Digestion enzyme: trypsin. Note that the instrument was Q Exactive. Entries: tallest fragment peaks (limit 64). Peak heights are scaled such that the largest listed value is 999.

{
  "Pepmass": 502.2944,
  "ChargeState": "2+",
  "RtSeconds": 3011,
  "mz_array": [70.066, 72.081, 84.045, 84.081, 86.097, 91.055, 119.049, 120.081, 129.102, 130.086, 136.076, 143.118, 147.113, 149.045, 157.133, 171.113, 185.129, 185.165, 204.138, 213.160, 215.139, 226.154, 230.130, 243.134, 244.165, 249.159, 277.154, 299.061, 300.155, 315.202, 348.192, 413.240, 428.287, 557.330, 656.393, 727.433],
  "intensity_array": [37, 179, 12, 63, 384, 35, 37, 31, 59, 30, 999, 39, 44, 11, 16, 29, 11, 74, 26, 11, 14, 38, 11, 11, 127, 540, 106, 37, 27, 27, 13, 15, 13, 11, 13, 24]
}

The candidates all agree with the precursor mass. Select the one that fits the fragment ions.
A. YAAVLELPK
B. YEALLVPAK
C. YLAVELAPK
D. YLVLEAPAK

C. b and y ions matched in the spectrum: 2 for A, 2 for B, 9 for C and 4 for D.

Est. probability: 0.99
Assigned peaks: 147.113 y1 | 244.165 y2 | 315.202 y3 | 428.287 y4 | 557.330 y5 | 656.393 y6 | 727.433 y7 | 277.154 b2 | 348.192 b3 | 129.102 y1-H2O | 130.086 y1-NH3 | 226.154 y2-H2O | 249.159 a2 | 143.118 int AV-CO | 157.133 int LA-CO | 171.113 int AV | 185.129 int LA | 215.139 int EL-CO | 243.134 int EL | 300.155 int AVE | 413.240 int LAVE | 70.066 immonium P | 72.081 immonium V | 84.045 immonium E-H2O | 84.081 immonium K-NH3 | 86.097 immonium L/I | 136.076 immonium Y